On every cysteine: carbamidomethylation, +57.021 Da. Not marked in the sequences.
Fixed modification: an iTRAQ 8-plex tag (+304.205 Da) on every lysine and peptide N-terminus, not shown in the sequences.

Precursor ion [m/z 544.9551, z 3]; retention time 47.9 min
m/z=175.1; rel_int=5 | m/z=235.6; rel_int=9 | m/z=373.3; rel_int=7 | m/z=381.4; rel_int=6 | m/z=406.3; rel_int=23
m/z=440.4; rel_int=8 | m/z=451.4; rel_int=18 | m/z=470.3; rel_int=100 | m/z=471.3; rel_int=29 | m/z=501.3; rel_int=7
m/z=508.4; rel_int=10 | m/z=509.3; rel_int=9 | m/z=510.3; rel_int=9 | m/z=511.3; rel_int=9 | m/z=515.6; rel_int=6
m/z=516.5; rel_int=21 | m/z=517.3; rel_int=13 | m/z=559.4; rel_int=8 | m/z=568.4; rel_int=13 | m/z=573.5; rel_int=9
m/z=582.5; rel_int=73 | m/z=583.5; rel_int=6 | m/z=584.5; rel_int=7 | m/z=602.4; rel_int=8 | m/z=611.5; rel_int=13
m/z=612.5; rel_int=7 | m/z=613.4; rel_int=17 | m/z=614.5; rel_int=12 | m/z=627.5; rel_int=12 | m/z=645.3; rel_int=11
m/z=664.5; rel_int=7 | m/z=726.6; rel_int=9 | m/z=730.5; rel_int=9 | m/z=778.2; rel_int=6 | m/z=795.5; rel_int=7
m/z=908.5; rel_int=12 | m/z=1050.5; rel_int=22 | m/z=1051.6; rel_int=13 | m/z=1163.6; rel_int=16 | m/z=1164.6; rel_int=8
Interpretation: TPVDDW[Dioxidation]IPPTR
Est. probability: 0.85
Mods: dioxidation on W6; Elemental formula: C66[13C]7H113N18[15N]O23; Precursor mass error: -1.7 ppm; Explained intensity: 59%; Bonds covered: 6 of 10; Neutral mass: 1631.843 Da; Order taken from the database: P2-V3, D4-W6, P9-T10
Peak annotations: y1 (175.1) | y3 (373.3) | y4 (470.3) | y4^2+ (235.6) | y8^2+ (516.5) | b1 (406.3) | b3 (602.4) | b6 (1050.5) | b7 (1163.6) | b7^2+ (582.5) | b3-H2O (584.5) | b7-H2O^2+ (573.5) | y4 M+1 (471.3) | b6 M+1 (1051.6) | b7 M+1 (1164.6)

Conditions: The sample was taken from Rattus rattus. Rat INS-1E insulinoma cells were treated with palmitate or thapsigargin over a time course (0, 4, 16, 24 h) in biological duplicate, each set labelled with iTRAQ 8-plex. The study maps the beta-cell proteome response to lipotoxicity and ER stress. Recorded for this sample: material: INS-1E insulinoma cells; strain: INS-1E. The digestion used trypsin. MS2 spectra: CID, acquired on LTQ Orbitrap Velos. Fragment tolerance: 0.5 m/z.